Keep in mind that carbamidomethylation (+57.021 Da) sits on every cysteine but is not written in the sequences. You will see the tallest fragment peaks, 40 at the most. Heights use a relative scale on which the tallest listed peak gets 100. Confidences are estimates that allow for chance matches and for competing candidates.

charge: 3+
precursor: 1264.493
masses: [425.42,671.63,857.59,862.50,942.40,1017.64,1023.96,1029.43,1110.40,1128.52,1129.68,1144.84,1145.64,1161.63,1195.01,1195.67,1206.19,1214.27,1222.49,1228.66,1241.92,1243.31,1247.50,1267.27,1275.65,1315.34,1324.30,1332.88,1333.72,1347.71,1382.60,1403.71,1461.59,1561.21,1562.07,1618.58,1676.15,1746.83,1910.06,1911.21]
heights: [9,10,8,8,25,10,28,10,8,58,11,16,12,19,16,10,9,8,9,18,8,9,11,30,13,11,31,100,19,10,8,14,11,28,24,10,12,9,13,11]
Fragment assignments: no assignments
Peptide: no peptide assigned

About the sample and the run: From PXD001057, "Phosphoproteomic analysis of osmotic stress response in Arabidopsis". This one is from Arabidopsis thaliana. Seedlings grown in liquid culture 10 d with 14N or 15N nitrogen; mixed 1:1 (treated/control); soluble proteins methanol/chloroform precipitated, trypsin digested, SCX fractionated, TiO2 phosphopeptide enrichment, LC-MS/MS on LTQ Orbitrap. Acquisition instrument: LTQ Orbitrap. Low-resolution MS/MS; allow 0.5 m/z on fragment masses.